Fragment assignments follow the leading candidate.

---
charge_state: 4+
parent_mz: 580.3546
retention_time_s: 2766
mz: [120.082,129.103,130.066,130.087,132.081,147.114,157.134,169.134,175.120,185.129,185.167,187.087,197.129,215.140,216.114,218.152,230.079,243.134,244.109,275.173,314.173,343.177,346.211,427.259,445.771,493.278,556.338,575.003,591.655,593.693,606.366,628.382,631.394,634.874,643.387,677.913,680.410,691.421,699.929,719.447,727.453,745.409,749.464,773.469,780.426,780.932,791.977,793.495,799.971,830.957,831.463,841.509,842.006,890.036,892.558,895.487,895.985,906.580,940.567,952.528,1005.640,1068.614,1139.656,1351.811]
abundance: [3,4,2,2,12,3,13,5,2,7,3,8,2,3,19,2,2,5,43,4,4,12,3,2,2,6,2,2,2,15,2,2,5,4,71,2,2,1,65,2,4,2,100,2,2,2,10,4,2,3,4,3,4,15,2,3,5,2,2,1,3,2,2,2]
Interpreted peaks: 175.12 = y1 +R | 631.39 = y6 | 773.47 = y8 +AA | 628.38 = y12^2+ | 677.91 = y13^2+ +V | 727.45 = y14^2+ +V | 791.98 = y15^2+ +E | 841.51 = y16^2+ +V | 890.04 = y17^2+ +P | 593.69 = y17^3+ | 185.13 = b2 +AL | 314.17 = b3 +E | 427.26 = b4 +I | 1139.66 = y11-NH3 | 157.13 = a2 | 842.01 = y16^2+ isotope
Peptide call: ALEIIPVEVVVRNIAAGSLAKR
Conf.: 0.99
Modified residues: none
Elemental formula: C104H184N30O29
Calculated mass: 2317.3846 Da
Mass error: +2.0 ppm
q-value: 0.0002
Protein: Phosphoribosylaminoimidazole-succinocarboxamide synthase (purC, A0A1M6IVI9)
Position in protein: 83-104
Stretches of unproven order: A1-L2, V11-I14, G17-K21
Probable co-eluting peptide: GWVLPVRDVLIFAGAK/3 at m/z 581.01, with 147.11 = y1 | 218.15 = y2 | 244.11 = b2 | 275.17 = y3 | 343.18 = b3 | 346.21 = y4 | 493.28 = y5 | 606.37 = y6 | 719.45 = y7

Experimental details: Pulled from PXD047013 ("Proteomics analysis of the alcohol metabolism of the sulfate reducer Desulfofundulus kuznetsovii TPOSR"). Sampled organism(s): Desulfofundulus sp. TPOSR. Conditions of this sample: strain: TPOSR (DSM 110707); genome: GCF_011393055.1; material: cells; treatment: lactate (20 mM) as electron donor; time: mid-exponential phase. Protease used: trypsin. Fragmentation was carried out by HCD, with Orbitrap Exploris 480 as the instrument.